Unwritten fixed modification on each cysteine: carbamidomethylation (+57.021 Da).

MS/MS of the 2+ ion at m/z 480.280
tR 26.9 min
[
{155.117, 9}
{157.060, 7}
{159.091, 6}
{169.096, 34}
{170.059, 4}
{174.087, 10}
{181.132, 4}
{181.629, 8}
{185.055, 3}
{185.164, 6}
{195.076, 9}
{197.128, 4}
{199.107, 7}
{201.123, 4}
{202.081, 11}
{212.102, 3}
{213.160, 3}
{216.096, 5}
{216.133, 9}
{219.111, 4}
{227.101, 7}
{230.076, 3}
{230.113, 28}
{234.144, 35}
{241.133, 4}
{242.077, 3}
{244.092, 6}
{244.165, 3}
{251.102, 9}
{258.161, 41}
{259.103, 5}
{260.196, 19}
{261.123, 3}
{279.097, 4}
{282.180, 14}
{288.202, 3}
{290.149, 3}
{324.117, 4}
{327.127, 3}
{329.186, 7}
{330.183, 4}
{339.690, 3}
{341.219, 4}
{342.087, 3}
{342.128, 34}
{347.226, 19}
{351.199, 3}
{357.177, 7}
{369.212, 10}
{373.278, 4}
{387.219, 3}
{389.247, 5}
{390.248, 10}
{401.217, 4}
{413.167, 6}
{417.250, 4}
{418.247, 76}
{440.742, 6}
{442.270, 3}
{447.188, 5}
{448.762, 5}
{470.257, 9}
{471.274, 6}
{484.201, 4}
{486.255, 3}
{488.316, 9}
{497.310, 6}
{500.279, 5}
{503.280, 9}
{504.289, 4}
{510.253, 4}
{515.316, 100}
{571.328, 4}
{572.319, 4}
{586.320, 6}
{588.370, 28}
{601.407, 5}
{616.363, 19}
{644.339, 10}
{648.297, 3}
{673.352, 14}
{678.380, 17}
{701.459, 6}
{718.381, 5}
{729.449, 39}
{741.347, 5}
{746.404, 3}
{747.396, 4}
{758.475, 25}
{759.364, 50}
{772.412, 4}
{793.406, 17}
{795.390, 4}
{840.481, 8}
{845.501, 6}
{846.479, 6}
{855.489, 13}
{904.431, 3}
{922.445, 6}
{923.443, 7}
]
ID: NSGISQILK
Match confidence: highly likely, 90%
Mods: none | Formula: C41H74N12O14 | Calculated monoisotopic mass: 958.5447 Da | Source protein: Chromatin structure-remodeling complex protein RSC3 (RSC3, Q06639) | Measured neutral mass: 958.545 Da | Order taken from the database: S5-Q6, L8-K9
Interpreted peaks:
174.087	a2
185.055	b2-NH3
202.081	b2
242.077	b3-NH3
259.103	b3
260.196	y2
373.278	y3
471.274	p-H2O²⁺
588.370	y5
701.459	y6
758.475	y7
845.501	y8

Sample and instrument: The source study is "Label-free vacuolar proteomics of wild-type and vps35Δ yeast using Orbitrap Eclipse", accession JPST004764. In terms of species, the sample is from Saccharomyces cerevisiae. The sample: strain: BY4741; material: isolated vacuoles; genotype: vps35 deletion; time: stationary phase. The peptides result from digestion with trypsin. Run on Orbitrap Eclipse, fragmented with HCD.